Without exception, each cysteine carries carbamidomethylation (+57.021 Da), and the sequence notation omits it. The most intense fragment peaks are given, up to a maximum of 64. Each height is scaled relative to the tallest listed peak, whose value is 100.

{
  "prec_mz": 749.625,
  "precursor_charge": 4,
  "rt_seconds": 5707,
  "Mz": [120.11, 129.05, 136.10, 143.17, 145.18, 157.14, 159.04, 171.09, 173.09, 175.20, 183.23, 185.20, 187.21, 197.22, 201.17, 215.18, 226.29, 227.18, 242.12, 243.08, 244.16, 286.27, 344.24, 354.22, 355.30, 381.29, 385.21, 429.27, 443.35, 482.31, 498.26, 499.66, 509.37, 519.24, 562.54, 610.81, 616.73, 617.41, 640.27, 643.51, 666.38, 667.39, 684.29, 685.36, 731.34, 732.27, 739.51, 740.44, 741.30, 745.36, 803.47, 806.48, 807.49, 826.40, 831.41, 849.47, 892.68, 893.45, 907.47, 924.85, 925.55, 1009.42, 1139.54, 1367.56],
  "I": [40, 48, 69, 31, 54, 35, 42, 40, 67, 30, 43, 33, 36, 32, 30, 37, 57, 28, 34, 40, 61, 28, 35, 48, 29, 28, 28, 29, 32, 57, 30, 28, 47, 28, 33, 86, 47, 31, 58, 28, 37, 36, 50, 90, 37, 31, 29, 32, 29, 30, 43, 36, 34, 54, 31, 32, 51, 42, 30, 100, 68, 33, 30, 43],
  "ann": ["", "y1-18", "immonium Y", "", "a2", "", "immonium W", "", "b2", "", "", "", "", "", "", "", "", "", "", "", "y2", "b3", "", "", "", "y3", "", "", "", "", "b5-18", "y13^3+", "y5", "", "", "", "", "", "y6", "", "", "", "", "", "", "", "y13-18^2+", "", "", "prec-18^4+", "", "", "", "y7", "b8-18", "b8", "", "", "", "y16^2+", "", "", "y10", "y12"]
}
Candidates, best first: {"TALTELYGIANPQQQPMAELWMGAHPK": "possible", "TAITELYGIANPQQQPMAELWMGAHPK": "possible"}
Precursor neutral mass: 2994.471 Da

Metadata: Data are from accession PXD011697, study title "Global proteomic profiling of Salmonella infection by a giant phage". Sample conditions: organism: Salmonella enterica serovar Typhimurium; material: cells; medium: M9CA medium with glucose. Proteins were cut into peptides with trypsin. The measurements were made on Orbitrap Fusion Lumos. Fragment tolerance: 0.5 m/z.